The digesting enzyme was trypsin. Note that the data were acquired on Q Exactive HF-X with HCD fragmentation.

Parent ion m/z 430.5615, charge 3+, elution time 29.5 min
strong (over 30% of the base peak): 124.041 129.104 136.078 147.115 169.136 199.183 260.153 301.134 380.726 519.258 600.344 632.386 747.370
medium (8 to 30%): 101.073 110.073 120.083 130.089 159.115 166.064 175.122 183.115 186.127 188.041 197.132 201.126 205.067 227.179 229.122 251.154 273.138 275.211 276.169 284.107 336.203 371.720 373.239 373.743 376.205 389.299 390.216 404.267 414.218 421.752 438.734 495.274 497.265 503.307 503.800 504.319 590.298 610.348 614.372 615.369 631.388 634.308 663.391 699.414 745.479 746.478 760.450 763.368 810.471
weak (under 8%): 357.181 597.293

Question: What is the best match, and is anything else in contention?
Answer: YHLIEDDKTR (confidence 99%)

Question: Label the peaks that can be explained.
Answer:
y4++: 260.153
immonium Y: 136.078
b2: 301.134
y1: 175.122
y9+++: 376.205
immonium H: 110.073
y6: 763.368
y2: 276.169
y8++: 495.274
b3: 414.218
y7++: 438.734
y3: 404.267
a2: 273.138